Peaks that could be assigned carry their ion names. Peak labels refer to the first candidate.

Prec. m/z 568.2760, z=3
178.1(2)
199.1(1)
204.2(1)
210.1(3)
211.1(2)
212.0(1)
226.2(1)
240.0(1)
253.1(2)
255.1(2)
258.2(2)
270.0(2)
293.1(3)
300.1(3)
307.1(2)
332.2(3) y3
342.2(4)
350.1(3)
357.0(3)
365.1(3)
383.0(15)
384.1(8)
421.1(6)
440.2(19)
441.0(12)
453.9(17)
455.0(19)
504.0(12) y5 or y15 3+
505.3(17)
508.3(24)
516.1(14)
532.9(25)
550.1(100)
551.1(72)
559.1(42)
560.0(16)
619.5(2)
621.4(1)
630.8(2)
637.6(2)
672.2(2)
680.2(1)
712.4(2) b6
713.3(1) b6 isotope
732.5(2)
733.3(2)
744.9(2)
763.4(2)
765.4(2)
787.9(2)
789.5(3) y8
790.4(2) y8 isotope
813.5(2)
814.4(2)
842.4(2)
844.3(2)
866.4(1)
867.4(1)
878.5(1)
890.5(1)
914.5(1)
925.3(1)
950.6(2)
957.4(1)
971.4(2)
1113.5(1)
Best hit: (cam)-HAQGNFTTGIDGDKGK, probability 20% / H(cam)AQGNFTTGIDGDKGK, probability 15% / anything else, probability 65%

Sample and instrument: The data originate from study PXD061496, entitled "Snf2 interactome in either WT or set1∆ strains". Organism of origin: Saccharomyces cerevisiae. The digest was prepared with trypsin. Measurements were performed with Orbitrap Fusion as the instrument. Low-resolution MS/MS; allow 0.5 m/z on fragment masses.